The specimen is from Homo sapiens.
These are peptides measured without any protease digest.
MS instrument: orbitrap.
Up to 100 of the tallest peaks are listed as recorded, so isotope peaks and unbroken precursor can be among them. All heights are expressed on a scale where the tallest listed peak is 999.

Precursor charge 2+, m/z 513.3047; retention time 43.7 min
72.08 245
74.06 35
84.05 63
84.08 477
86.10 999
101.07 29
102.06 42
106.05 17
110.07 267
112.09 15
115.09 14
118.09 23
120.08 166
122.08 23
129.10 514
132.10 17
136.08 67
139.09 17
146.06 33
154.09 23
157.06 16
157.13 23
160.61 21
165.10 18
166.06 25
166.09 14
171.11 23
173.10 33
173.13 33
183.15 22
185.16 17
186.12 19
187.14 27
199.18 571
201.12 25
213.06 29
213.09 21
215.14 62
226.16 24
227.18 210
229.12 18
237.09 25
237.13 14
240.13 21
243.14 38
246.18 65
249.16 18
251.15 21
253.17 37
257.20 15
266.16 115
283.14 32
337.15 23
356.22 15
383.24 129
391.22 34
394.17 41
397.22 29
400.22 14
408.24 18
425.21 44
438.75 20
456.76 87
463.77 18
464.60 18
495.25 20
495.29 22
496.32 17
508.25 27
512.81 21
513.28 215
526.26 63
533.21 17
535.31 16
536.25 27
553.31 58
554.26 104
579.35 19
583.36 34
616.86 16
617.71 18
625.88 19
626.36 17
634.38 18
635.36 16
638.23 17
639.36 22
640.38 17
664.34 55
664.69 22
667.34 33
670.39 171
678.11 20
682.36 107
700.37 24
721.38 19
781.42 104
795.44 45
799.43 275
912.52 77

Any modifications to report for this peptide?
None.

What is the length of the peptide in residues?
The peptide has 9 residues.

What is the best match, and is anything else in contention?
ILESSLHKV
Estimated probability: 0.99

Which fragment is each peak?
118.09 is y1, 246.18 is y2, 383.24 is y3, 496.32 is y4, 583.36 is y5, 670.39 is y6, 799.43 is y7, 400.22 is y7^2, 912.52 is y8, 456.76 is y8^2, 227.18 is b2, 356.22 is b3, 781.42 is y7-18, 391.22 is y7-18^2, 199.18 is a2, 173.13 is int. SL-28, 201.12 is int. SL, 215.14 is int. LE-28, 243.14 is int. LE, 251.15 is int. LH, 266.16 is int. HK, 425.21 is int. SSLH, 72.08 is immonium V, 84.05 is immonium E-18, 84.08 is immonium K-17, 86.10 is immonium L/I, 102.06 is immonium E, 110.07 is immonium H

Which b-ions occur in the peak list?
b2 and b3.